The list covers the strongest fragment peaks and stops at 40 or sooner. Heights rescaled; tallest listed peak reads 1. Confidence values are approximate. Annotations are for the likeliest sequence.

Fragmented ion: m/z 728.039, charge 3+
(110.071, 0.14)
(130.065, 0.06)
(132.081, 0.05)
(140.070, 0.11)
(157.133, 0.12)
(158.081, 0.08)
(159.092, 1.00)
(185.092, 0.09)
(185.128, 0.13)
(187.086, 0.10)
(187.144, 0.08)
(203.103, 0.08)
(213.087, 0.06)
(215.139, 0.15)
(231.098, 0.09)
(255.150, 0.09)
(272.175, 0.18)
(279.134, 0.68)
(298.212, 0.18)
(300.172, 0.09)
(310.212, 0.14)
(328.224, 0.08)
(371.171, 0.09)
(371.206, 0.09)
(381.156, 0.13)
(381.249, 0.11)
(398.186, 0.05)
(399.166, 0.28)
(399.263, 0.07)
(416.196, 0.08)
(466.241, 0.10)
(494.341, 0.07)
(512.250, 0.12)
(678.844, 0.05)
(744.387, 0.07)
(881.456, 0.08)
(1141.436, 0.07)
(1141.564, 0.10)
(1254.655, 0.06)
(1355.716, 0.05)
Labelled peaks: imm. H (110.071), internal LA-CO (157.133), imm. W (159.092), internal LA (185.128), internal LT-CO (187.144), a2 (203.103), b2-H2O (213.087), internal LT (215.139), b2 (231.098), internal WL-CO (272.175), y2 (279.134), internal LAL (298.212), internal WL (300.172), internal LLT-H2O (310.212), internal LLT (328.224), internal WLA (371.206), b3-H2O (399.166), internal ALLT (399.263), y3 (416.196), internal HTLN (466.241), b4-H2O (512.250)
Candidate: ETWLALLTIMEHTLNHPY
Conf.: 60%
Neutral mass: 2181.095 Da

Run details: The sample comes from Homo sapiens. Fragmentation mode: HCD.